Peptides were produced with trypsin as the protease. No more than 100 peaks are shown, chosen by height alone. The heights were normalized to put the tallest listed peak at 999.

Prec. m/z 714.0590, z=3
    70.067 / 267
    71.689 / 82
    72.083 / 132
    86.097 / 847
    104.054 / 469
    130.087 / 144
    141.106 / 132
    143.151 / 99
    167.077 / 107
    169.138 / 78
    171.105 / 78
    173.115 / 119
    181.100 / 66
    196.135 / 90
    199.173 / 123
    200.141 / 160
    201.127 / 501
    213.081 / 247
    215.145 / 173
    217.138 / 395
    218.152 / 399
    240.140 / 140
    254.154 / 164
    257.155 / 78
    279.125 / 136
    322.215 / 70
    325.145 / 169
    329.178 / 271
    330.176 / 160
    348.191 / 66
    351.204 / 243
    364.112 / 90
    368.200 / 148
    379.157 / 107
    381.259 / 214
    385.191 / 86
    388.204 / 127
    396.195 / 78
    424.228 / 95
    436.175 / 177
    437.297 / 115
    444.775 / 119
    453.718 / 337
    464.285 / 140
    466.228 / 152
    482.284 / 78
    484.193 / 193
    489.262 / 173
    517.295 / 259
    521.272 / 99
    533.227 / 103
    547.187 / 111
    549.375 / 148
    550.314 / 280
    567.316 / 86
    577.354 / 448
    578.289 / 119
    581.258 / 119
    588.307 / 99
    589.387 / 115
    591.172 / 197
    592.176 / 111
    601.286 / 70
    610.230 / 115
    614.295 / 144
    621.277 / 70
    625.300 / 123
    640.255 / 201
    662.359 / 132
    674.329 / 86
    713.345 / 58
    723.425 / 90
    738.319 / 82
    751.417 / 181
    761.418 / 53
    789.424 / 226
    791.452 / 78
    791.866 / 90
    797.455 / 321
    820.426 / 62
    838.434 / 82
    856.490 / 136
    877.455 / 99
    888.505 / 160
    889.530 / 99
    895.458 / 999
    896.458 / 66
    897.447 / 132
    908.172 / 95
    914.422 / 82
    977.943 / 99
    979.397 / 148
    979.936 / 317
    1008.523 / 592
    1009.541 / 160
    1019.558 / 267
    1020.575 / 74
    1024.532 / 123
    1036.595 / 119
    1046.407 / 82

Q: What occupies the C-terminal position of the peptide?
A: Lysine, K.

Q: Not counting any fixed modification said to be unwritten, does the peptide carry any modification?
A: No modification to report.

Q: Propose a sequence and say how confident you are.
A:
1) LPPGVLPDVMLIGSYQIEAK (prob. 99%)

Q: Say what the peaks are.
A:
70.067	Imm-P
72.083	Imm-V
86.097	Imm-L/I
104.054	Imm-M
130.087	y1-17
200.141	y2-18
201.127	y2-17
218.152	y2
329.178	y3-18
330.176	y3-17
351.204	PPGV internal
379.157	SYQ internal
436.175	GSYQ internal
464.285	b5
549.375	a6
577.354	b6
751.417	y6
789.424	b8
820.426	y7-18
838.434	y7
877.455	y8-18
888.505	b9
895.458	y8
896.458	y8 isotope
1008.523	y9
1009.541	y9 isotope
1019.558	b10
1020.575	b10 isotope